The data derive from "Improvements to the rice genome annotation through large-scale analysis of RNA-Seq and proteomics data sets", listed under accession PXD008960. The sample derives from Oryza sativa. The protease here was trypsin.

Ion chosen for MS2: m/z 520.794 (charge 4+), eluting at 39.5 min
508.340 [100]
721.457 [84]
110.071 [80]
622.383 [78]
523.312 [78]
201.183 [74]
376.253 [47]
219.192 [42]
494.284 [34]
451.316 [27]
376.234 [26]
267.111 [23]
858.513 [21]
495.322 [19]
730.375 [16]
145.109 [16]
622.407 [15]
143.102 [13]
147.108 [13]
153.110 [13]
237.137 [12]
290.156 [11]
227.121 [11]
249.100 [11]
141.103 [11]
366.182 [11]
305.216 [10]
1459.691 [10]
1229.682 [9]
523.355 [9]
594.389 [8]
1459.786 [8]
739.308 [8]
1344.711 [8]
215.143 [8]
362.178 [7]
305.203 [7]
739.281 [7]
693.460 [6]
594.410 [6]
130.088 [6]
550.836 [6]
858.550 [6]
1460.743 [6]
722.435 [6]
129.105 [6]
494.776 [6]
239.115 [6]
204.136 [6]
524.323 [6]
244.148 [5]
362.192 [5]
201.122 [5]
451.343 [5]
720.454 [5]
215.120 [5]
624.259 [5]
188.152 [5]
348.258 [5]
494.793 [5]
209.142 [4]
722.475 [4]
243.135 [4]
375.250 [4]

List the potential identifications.
(itraq8)-AFVVHELEDDLGK(itraq8)
Confidence: 99%

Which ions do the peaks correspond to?
- H immonium, 110.07
- internal VH-CO, 209.14
- internal VH, 237.14
- internal HE-CO, 239.12
- internal EL, 243.14
- internal HE-H2O, 249.10
- internal HE, 267.11
- a_1+, 348.26
- b_1+, 376.25
- y_1+, 451.32
- b_6++, 494.28
- a_2+, 495.32
- y_2+, 508.34
- b_2+, 523.31
- a_3+, 594.39
- b_3+, 622.38
- a_4+, 693.46
- b_4+, 721.46
- b_10++, 730.38
- b_5+, 858.51
- b_8+, 1229.68
- b_9+, 1344.71

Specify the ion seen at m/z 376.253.
Peak m/z 376.253 -> b_1+: the first residue (A), charge 1+.

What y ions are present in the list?
y1 and y2.

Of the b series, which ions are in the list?
b1, b2, b3, b4, b5, b6, b8, b9 and b10.

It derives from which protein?
Superoxide dismutase [Cu-Zn], chloroplastic (SODCP, P93407), residues 173 to 185; number of other genes with the same peptide: 1.